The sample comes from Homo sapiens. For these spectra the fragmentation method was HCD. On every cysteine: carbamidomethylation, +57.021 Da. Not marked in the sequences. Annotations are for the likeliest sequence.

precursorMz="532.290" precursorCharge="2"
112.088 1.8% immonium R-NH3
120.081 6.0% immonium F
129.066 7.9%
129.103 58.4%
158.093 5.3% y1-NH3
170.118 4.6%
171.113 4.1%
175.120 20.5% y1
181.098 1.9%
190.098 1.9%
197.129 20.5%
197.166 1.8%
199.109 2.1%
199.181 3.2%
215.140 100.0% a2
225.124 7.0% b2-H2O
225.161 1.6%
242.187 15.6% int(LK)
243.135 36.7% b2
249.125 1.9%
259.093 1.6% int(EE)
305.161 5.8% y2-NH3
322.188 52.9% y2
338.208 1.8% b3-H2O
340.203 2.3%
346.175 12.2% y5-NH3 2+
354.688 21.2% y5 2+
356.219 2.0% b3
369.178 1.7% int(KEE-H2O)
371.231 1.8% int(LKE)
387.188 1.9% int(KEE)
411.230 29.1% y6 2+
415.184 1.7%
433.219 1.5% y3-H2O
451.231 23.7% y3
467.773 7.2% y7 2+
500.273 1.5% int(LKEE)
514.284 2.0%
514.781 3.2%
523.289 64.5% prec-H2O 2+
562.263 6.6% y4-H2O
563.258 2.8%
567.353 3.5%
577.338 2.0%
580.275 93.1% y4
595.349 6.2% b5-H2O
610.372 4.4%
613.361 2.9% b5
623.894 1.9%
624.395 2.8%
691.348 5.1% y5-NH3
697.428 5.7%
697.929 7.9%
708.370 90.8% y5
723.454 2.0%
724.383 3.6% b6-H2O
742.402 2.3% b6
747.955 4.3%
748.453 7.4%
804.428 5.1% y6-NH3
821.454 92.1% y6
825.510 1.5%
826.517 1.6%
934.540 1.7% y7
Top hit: EILKEEFR, fairly high, 90%
PTMs: none | Molecular formula: C48H78N12O15 | Protein: 2-Hydroxyacid oxidase 1 (HAO1, Q9UJM8) | Protein's organism: Homo sapiens